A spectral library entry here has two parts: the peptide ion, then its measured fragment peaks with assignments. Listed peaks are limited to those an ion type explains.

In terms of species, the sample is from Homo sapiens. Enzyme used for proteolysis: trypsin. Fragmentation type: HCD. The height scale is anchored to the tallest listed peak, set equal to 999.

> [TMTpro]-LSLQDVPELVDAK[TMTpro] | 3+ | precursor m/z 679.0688
197.1279 25 internal VP
199.1072 262 internal PE-28
227.1020 603 internal PE
244.0921 97 internal QD
305.2132 110 whole tag
340.1859 256 internal PEL
357.1761 27 internal LQD
390.3021 51 a1
418.2968 208 b1
439.2534 55 internal VPEL
451.3181 422 y1
480.7868 26 y6-18^2+
487.3178 102 b2-18
505.3285 311 b2
522.3549 341 y2
529.3129 28 y7-18^2+
538.3180 83 y7^2+
554.2797 67 internal PELVD
590.4173 48 a3
600.4016 51 b3-18
618.4122 249 b3
637.3815 589 y3
736.4492 284 y4
746.4699 113 b4
849.5337 106 y5
861.4969 999 b5
932.5698 85 a6
960.5649 587 b6
978.5746 48 y6
1075.6278 187 y7
1186.6609 83 b8
Confidence in the match: secure

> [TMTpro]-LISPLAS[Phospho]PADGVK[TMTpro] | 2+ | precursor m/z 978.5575
305.2132 579 whole tag
390.3025 366 a1
418.2970 999 b1
451.3179 764 y1
531.3813 561 b2
607.4073 541 y3
618.4119 534 b3
890.5231 534 y6
929.5567 175 parent-98^2+
968.6040 222 b7-98
Confidence in the match: secure

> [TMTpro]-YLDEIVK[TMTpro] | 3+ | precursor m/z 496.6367
136.0753 20 immonium Y
185.1643 32 internal IV-28
213.1588 11 internal IV
217.0810 13 internal DE-28
229.1176 22 internal LD
245.0761 83 internal DE
275.6971 25 y2^2+
305.2131 120 whole tag
440.2810 116 a1
451.3180 970 y1
468.2758 420 b1
550.3860 784 y2
553.3661 20 a2
581.3597 203 b2
663.4705 52 y3
696.3859 722 b3
797.4333 200 a4
825.4281 999 b4
910.5173 31 a5
938.5118 142 b5
Confidence in the match: secure

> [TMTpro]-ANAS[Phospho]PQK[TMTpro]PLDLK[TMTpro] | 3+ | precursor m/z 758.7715
305.2134 564 whole tag
348.2561 114 a1
376.2505 241 b1
451.3189 632 y1
490.2926 263 b2
561.3300 176 b3
564.4026 472 y2
630.3524 765 b4-98
644.3855 267 b7-98^2+
679.4305 147 y3
693.3735 188 b7^2+
726.1125 999 parent-98^3+
773.9921 664 y8^2+
855.4619 137 b6-98
889.5652 845 y5
983.5846 112 internal PQK[TMTpro]PLD
Confidence in the match: secure

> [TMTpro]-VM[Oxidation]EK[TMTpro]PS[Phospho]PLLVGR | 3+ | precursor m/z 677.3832
158.0920 94 y1-17
175.1185 165 y1
215.1134 73 y2-17
232.1400 134 y2
305.2135 214 whole tag
324.2273 66 internal PLL
331.2082 164 y3
376.2866 383 a1
404.2820 202 b1
444.2913 152 y4
556.8341 259 b4^2+
639.8705 289 b6-98^2+
644.7230 875 parent-98^3+
654.4272 999 y6
656.0491 773 parent-64^3+
680.3583 75 b3
820.5009 521 y8-98
Confidence in the match: secure